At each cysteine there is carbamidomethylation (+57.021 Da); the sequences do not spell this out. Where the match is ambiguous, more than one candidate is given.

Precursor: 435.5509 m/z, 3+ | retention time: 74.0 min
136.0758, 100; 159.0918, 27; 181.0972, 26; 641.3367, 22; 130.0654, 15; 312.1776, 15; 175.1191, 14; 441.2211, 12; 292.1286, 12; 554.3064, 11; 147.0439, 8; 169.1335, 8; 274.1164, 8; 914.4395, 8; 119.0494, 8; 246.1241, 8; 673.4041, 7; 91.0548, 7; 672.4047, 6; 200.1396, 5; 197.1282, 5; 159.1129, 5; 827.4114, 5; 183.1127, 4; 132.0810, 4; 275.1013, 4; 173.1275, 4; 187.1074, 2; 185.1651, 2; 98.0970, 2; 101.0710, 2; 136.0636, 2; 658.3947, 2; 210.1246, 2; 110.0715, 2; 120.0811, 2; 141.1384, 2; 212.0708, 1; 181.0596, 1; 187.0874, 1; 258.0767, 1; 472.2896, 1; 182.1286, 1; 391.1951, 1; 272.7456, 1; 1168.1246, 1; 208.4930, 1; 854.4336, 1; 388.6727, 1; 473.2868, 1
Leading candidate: YQVSWSLEHR
P(correct): 0.99
Lower-ranked matches: -
Molecular formula: C59H85N17O17
Error: -0.0 ppm
Backbone bonds with an ion: 8 of 9
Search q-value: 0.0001
Species: Taeniopygia guttata
Order not shown by the fragments: Y1-Q2
Matched peaks: 136.0758 -> imm. Y | 159.0918 -> imm. W | 641.3367 -> y5 | 312.1776 -> y2 | 175.1191 -> y1 | 441.2211 -> y3 | 292.1286 -> b2 | 554.3064 -> y4 | 274.1164 -> b2-H2O | 914.4395 -> y7 | 159.1129 -> VS-CO internal | 827.4114 -> y6 | 275.1013 -> b2-NH3 | 187.1074 -> VS internal | 101.0710 -> imm. Q | 110.0715 -> imm. H | 391.1951 -> b3

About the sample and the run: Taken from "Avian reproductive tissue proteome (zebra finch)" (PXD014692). Organism(s): Taeniopygia guttata. Sample conditions: run type: fraction series; extract: RIPA buffer protein extract, SDS-PAGE in-gel tryptic digest. The digest was prepared with trypsin. Note that the data were acquired on Q Exactive with HCD fragmentation.